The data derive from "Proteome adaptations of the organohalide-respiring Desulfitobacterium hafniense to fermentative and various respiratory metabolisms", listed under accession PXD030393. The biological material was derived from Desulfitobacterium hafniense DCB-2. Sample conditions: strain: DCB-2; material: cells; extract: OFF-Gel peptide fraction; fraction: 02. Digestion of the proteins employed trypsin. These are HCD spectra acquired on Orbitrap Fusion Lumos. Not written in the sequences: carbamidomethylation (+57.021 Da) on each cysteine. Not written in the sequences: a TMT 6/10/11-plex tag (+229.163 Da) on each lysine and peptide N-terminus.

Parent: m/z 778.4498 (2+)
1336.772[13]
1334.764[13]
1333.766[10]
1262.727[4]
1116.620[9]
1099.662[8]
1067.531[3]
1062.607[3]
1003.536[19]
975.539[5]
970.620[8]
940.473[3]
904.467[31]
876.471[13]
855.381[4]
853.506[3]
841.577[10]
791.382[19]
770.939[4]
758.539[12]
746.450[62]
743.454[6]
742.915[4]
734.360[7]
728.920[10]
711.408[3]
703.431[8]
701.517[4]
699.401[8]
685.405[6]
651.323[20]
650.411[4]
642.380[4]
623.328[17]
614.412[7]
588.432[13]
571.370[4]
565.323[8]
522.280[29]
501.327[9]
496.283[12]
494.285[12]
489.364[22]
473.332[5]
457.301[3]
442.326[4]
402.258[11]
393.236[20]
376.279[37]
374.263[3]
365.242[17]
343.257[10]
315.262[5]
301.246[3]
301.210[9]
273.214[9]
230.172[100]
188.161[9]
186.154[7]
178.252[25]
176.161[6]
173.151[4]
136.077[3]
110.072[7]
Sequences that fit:
1. YEEM[Oxidation]GLVIK 99%
Formula: C65[13C]8H120N12[15N]2O20S
Explained intensity: 63%
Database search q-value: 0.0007
Neutral mass: 1554.885 Da
Residues whose order the peaks leave open: none
Matched peaks: y1 376.279, y2 489.364, y3 588.432, y4 701.517, y5 758.539, b1 393.236, b2 522.280, b3 651.323, b5 855.381, b7 1067.531, y6-CH4SO 841.577, y7-CH4SO 970.620, y8-CH4SO 1099.662, b4-CH4SO 734.360, b5-CH4SO 791.382, b6-CH4SO 904.467, b7-CH4SO 1003.536, b8-CH4SO 1116.620, a1 365.242, a2 494.285, a3 623.328, parent-CH4SO^2 746.450, imm Y 136.077, tag ion 230.172